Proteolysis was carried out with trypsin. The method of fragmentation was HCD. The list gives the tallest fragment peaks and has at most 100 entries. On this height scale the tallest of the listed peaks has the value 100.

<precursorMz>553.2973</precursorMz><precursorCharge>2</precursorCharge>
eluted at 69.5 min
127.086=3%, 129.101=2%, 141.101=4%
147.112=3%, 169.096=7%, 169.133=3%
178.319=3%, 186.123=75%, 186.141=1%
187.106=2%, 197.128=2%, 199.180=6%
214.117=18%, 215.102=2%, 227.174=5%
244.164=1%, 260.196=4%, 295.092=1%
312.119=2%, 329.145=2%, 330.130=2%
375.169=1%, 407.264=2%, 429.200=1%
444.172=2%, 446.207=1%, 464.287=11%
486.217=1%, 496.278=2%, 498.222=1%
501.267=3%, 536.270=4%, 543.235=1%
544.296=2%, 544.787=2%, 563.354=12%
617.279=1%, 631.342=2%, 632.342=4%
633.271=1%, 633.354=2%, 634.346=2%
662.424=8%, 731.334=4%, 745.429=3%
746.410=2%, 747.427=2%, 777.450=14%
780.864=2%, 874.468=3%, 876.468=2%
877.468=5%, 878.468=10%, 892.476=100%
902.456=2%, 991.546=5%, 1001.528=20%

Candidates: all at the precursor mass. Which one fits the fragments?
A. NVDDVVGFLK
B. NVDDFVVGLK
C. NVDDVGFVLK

A, NVDDVVGFLK. Matched ions (b and y): 14 for A, 10 for B and 12 for C.

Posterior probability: 0.99
Peak assignments: 129.101 y1-18 | 147.112 y1 | 186.123 a2 | 187.106 int. VD-28 | 214.117 b2 | 215.102 int. VD | 260.196 y2 | 312.119 b3-17 | 329.145 b3 | 330.130 int. VDD | 407.264 y3 | 429.200 int. VDDV | 444.172 b4 | 464.287 y4 | 496.278 y9^2 | 543.235 b5 | 544.296 parent-18^2 | 544.787 parent-17^2 | 563.354 y5 | 662.424 y6 | 777.450 y7 | 874.468 y8-18 | 892.476 y8 | 991.546 y9